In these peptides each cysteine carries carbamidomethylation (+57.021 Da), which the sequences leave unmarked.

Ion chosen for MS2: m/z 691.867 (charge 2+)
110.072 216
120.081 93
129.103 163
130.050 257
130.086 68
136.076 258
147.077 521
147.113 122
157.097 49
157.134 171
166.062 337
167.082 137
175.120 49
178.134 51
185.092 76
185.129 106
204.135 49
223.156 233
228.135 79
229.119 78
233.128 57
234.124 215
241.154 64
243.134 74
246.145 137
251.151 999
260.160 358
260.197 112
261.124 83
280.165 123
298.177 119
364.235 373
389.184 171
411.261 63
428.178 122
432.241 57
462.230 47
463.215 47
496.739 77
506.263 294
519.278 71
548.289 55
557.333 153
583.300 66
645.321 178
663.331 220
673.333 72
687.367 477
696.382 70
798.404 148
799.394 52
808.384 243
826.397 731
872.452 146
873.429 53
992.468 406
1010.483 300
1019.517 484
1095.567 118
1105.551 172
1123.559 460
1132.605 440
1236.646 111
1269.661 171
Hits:
#1 IHIFGQPASGDLK: 90%
PTMs: none
Molecular formula: C63H99N17O18
Monoisotopic mass: 1381.7354 Da
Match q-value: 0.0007
Source protein: PHO88 protein (SMACR_08796, A0A8S8ZDN2)
Measured neutral mass: 1381.719 Da
Fragment matches: 147.113 = y1+; 260.197 = y2+; 432.241 = y4+; 519.278 = y5+; 687.367 = y7+; 872.452 = y9+; 1019.517 = y10+; 1132.605 = y11+; 1269.661 = y12+; 251.151 = b2+; 364.235 = b3+; 696.382 = b6+; 1123.559 = b11+; 1236.646 = b12+; 129.103 = y1-H2O+; 130.086 = y1-NH3+; 798.404 = y8-NH3+; 1105.551 = b11-H2O+; 223.156 = a2+; 1095.567 = a11+; 229.119 = DL internal; 428.178 = PASGD internal; 110.072 = H immonium; 120.081 = F immonium

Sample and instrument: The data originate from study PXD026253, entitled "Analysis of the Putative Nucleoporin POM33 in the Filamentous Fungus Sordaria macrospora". This one is from Sordaria macrospora. Experimental condition: material: mycelium; medium: biomalt maize medium (BMM), liquid; time: 3 days growth; extract: anti-TagRFP-T pulldown, in-gel tryptic digest. Digest: trypsin. Spectra were acquired on Q Exactive HF. Peaks come from MaxQuant's processed lists, in which most multiply charged fragments are given as 1+.